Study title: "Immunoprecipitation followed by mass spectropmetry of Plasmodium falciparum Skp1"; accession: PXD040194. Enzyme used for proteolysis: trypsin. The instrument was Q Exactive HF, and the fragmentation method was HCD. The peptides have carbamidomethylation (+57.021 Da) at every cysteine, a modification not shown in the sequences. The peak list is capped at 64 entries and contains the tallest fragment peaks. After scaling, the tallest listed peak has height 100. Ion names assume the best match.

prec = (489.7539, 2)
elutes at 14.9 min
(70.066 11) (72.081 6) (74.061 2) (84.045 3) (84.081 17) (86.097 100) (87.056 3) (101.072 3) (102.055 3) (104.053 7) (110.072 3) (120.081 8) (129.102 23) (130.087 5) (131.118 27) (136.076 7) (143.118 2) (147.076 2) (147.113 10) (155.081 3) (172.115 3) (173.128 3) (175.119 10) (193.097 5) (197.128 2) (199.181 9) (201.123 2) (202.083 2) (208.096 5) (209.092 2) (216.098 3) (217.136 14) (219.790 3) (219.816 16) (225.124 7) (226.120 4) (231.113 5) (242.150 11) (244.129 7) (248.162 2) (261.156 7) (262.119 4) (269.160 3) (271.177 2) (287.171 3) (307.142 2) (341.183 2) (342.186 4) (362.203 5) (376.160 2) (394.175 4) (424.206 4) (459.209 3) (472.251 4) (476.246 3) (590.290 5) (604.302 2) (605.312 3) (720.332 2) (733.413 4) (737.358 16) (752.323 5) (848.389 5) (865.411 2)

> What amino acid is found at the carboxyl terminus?
It is lysine (K).

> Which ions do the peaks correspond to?
mz,ion
74.06,immonium T
84.05,immonium Q-17
84.08,immonium K-17
86.10,immonium L/I
87.06,immonium N
101.07,immonium Q
120.08,immonium F
129.10,y1-18
130.09,y1-17
147.11,y1
216.10,int NT
225.12,b2-17
242.15,b2
244.13,y2-17
261.16,y2
262.12,int FN
362.20,y3
376.16,int FNN
424.21,y7-18^2+
476.25,y4
590.29,y5
720.33,y6-17
737.36,y6
848.39,y7-17
865.41,y7

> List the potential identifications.
LQFNNTNK (firm, 99%)

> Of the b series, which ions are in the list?
b2.